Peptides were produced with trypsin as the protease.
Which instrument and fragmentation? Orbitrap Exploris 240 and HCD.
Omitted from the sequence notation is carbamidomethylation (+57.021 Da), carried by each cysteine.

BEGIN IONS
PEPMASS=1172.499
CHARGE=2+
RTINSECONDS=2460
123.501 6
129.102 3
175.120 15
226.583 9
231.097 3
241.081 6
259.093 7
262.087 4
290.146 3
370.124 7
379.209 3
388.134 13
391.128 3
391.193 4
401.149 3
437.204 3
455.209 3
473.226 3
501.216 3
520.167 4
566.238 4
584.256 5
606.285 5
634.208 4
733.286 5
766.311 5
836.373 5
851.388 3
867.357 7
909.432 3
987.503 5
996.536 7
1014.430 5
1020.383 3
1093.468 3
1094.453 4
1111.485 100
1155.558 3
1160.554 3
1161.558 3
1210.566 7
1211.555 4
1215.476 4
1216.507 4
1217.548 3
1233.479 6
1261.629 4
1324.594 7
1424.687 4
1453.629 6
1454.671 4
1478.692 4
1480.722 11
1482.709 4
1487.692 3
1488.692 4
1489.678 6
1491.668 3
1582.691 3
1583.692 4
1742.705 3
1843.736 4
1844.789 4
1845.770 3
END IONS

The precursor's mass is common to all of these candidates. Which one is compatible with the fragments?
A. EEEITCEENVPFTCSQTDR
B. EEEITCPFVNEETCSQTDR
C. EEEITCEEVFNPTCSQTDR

It's A: EEEITCEENVPFTCSQTDR. Totals of matched b and y ions: 19 for A, 12 for B and 15 for C.

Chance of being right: 0.99
Annotation: 1111.485 y9 | 175.120 y1 | 388.134 b3 | 1210.566 y10 | 1324.594 y11 | 867.357 y7 | 259.093 b2 | 370.124 b3-18 | 241.081 b2-18 | 1453.629 y12 | 1233.479 b10 | 606.285 y5 | 584.256 b5-18 | 1014.430 y8 | 766.311 y6 | 391.193 y3 | 1094.453 y9-17 | 1215.476 b10-18 | 1843.736 y15 | 262.087 int. TC | 1583.692 y13+i | 520.167 int. TCEE | 1093.468 y9-18 | 1582.691 y13 | 1742.705 y14 | 391.128 int. TCE | 501.216 b4 | 290.146 y2 | 1020.383 b8 | 231.097 a2 | 473.226 a4